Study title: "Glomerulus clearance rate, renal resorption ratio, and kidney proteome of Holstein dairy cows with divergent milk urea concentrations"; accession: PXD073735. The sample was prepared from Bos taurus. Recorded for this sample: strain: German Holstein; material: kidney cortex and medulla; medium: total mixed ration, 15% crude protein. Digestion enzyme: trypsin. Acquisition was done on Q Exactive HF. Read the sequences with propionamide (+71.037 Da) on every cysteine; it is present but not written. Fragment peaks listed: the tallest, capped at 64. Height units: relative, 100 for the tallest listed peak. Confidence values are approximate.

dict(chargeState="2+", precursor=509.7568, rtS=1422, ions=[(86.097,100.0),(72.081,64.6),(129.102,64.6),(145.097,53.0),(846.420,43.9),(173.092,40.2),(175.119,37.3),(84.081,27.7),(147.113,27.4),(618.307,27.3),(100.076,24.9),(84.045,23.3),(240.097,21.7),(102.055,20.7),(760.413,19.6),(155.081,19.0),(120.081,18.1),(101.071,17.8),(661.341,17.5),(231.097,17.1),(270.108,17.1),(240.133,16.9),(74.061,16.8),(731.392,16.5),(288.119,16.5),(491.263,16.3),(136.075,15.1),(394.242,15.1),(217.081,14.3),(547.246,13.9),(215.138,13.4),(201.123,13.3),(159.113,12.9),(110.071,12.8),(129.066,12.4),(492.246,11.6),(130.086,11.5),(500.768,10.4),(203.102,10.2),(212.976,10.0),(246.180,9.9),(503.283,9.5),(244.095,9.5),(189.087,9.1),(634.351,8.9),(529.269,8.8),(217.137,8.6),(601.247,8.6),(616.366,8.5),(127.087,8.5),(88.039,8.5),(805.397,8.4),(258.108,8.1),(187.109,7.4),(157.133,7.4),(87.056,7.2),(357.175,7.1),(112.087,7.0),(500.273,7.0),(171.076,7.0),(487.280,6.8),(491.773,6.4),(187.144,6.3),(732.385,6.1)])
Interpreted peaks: 86.097 L/I immonium | 72.081 V immonium | 129.102 y1-18 | 145.097 a2 | 846.420 y7 | 173.092 b2 | 84.081 K-17 immonium | 147.113 y1 | 618.307 y5 | 84.045 E-18 immonium | 102.055 E immonium | 155.081 b2-18 | 101.071 Q immonium | 270.108 b3-18 | 74.061 T immonium | 731.392 y6 | 288.119 b3 | 130.086 y1-17 | 246.180 y2 | 503.283 y4 | 88.039 D immonium | 357.175 internal LDQ
Candidate: ATDLDQEVK - confident, 99%
Calculated mass: 1017.4979 Da; Error: +1.2 ppm; Matched intensity: 56%; Backbone bonds with an ion: 6 of 8; Protein: Cullin associated and neddylation dissociated 2 (putative) (CAND2, E1BNE2); Location: 580-588; Precursor neutral mass: 1017.499 Da; Residues the ladder does not order: A1-T2, Q6-E7